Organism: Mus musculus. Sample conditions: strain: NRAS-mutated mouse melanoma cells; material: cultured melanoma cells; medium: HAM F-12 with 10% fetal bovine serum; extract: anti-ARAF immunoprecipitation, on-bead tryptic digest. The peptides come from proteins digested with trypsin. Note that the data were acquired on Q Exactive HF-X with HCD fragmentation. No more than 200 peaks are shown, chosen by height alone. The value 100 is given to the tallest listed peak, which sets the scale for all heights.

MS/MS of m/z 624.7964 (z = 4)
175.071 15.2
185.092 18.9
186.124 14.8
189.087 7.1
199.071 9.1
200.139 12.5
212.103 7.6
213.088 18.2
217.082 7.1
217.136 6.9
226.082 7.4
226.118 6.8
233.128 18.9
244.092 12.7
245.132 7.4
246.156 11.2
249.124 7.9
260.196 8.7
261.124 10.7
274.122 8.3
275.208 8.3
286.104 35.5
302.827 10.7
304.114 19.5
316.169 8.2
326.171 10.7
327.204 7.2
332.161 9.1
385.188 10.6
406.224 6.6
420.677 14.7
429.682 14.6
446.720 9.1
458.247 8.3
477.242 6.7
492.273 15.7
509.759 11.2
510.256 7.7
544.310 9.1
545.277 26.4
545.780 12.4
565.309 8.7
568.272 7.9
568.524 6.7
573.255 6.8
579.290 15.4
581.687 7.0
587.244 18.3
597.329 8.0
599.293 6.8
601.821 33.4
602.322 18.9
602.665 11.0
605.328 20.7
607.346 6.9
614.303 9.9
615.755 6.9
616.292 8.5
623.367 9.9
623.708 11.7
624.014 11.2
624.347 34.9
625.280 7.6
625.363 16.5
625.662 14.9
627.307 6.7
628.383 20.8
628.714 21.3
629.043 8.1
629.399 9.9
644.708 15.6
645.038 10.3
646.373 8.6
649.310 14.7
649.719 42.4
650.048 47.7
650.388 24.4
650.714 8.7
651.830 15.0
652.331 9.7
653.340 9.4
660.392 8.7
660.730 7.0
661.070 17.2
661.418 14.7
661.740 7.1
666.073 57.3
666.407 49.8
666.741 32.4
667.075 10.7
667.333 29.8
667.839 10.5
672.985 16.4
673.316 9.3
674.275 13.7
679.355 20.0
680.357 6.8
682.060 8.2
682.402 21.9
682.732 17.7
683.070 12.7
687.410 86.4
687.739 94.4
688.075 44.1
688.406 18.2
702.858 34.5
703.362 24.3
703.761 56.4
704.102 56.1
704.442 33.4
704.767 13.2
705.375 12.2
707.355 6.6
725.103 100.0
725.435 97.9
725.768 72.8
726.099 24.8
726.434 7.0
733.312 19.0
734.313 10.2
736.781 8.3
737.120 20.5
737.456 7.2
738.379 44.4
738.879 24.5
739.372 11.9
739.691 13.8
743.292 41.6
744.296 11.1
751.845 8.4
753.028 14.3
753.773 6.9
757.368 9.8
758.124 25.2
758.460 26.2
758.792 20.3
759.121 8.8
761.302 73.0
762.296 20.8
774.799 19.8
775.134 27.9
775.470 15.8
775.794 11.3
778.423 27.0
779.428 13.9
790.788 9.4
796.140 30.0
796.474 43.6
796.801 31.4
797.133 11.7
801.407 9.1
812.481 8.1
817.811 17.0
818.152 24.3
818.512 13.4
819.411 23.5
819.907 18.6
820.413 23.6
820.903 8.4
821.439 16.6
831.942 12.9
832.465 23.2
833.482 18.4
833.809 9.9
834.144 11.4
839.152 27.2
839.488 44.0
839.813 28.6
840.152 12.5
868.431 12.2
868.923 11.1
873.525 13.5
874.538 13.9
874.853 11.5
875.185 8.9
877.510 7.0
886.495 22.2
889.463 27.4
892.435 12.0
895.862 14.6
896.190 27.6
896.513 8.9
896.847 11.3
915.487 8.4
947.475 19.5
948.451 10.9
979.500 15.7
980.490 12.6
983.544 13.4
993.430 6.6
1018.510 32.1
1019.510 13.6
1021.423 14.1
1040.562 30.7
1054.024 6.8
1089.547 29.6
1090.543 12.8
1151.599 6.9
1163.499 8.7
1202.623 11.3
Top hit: ADRDESSPYAAMLAAQDVAQRCK
Confidence in the match: 99%
Chemical formula: C102H166N32O37S2
Error: +1.3 ppm
Explained intensity: 23%
Backbone bonds with an ion: 14 of 22
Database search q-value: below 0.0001
Protein: Small ribosomal subunit protein uS11 (Rps14, P62264)
Neutral mass: 2495.156 Da
Fragment assignments: b7 = 761.302 | y14++ = 738.379 | b7-H2O = 743.292 | internal-ESS-H2O = 286.104 | y13++ = 702.858 | y11++ = 601.821 | y9 = 1018.510 | y12++ = 667.333 | y10 = 1089.547 | y10++ = 545.277 | y14++ M+1 = 738.879 | y13++ M+1 = 703.362 | y7 M+1 = 820.413 | y7 = 819.411 | y5 = 605.328 | internal-ESS = 304.114 | y8 = 947.475 | a7 = 733.312 | y11++ M+1 = 602.322 | b5 = 587.244 | y16+++ = 579.290 | b8-H2O++ = 420.677 | b8++ = 429.682 | b9 = 1021.423 | b6 = 674.275 | y9 M+1 = 1019.510 | y10 M+1 = 1090.543 | y10++ M+1 = 545.780 | y16++ = 868.431 | y11 = 1202.623 | y9++ = 509.759 | b7-H2O M+1 = 744.296 | y12++ M+1 = 667.839 | a7 M+1 = 734.313 | internal-PYA = 332.161 | y7-H2O = 801.407 | b11 = 1163.499 | internal-AAM = 274.122 | internal-AML = 316.169 | y9++ M+1 = 510.256 | b11-H2O++ = 573.255 | y3 = 406.224 | a9 = 993.430